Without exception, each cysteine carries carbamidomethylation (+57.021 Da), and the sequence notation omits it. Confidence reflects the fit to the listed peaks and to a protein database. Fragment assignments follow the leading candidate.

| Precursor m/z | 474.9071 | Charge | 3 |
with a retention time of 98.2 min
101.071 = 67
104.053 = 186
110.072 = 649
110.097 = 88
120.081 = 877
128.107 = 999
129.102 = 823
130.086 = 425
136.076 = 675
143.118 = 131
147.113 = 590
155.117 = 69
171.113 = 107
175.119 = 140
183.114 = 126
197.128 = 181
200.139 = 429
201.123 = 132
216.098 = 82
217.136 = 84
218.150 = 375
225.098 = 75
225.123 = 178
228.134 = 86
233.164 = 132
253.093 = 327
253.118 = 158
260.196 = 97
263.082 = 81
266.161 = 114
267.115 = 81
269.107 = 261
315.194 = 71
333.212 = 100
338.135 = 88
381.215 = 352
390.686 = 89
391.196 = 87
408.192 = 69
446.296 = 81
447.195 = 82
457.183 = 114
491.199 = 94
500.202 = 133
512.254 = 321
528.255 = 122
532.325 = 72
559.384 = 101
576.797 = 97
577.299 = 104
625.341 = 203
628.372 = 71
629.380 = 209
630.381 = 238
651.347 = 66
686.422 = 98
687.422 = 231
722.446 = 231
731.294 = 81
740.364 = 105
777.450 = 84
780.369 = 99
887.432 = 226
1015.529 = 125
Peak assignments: y(1) (147.113); y(2) (218.150); y(3) (381.215); y(4) (512.254); y(5) (625.341); y(6) (740.364); y(7) (887.432); y(8) (1015.529); y(9)^2+ (576.797); b(3) (408.192); y(1)-H2O (129.102); y(1)-NH3 (130.086); y(2)-H2O (200.139); y(2)-NH3 (201.123); b(2)-H2O (253.118); b(6)-H2O (780.369); b(6)-H2O^2+ (390.686); a(1) (128.107); DH-CO internal (225.098); DH internal (253.093); HK internal (266.161); KFD internal (391.196); DHKF internal (528.255); M immonium (104.053); H immonium (110.072); F immonium (120.081); Y immonium (136.076); y(9)^2+ 13C (577.299)
Leading candidate: [Acetyl]-LDHKFDLMYAK [probable, 85%]
Modifications: acetylation on the N-terminus; Explained intensity: 68%; Bond coverage: 9 of 10; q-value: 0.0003; Precursor neutral mass: 1421.699 Da

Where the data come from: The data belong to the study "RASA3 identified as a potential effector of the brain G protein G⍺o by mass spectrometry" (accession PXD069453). The material is from Mus musculus. The study asks whether activated Gαo directly binds effector proteins in the brain. Gαo complexes were immunopurified from mouse brain lysates pretreated with GDP or GTPγS, with control IgG immunoprecipitations as negative controls, in triplicate, and analysed by LC-MS/MS to find proteins enriched with active Gαo. Recorded for this sample: material: whole brain lysate immunoprecipitate; treatment: control IgG IP; extract: gel plug in-gel tryptic digest. Enzyme: trypsin. The instrument used was Q Exactive Plus.